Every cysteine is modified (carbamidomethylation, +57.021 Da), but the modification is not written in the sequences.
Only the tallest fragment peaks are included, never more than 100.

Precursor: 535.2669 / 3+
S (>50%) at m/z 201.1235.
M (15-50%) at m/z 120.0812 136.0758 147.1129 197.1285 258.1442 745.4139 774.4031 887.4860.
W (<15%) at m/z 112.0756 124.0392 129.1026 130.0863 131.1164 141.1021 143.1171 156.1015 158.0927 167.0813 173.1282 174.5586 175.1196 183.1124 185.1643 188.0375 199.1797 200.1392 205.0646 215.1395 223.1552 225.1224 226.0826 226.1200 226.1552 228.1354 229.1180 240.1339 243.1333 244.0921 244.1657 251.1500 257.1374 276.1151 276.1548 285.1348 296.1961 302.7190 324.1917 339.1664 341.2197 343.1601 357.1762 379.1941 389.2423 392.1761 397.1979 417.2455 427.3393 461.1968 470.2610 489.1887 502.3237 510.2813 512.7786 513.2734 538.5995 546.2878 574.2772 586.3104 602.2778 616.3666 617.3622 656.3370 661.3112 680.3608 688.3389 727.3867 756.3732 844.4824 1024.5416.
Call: DIGM(+15.99)FHLIDEIER
Chance of being right: 0.99
Modifications: oxidation on M4; Molecular formula: C70H110N18O23S; Error: +4.8 ppm; Explained intensity: 49%; Cleavages seen: 9 of 12; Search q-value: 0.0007; Taxon: Caenorhabditis elegans; Neutral mass: 1602.779 Da; Residues the ladder does not order: D1-I2, G3-M4, I11-E12
Interpreted peaks: 175.1196 (y1), 417.2455 (y3), 546.2878 (y4), 661.3112 (y5), 774.4031 (y6), 887.4860 (y7), 1024.5416 (y8), 512.7786 (y8^2), 586.3104 (y9^2), 688.3389 (y11^2), 229.1180 (b2), 158.0927 (y1-17), 379.1941 (y6-17^2), 656.3370 (y11-64^2), 201.1235 (a2), 258.1442 (a3), 205.0646 (int(GM(+15.99))), 215.1395 (int(EI-28)), 223.1552 (int(HL-28)), 225.1224 (int(EI-18)), 243.1333 (int(EI)), 251.1500 (int(HL)), 285.1348 (int(FH)), 489.1887 (int(GM(+15.99)FH)), 120.0812 (F immonium)

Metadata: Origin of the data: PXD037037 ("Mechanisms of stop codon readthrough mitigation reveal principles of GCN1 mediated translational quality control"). Organisms in this study: Caenorhabditis elegans and Homo sapiens. Enzyme: trypsin. For these measurements the instrument was Q Exactive HF and fragmentation was done by HCD.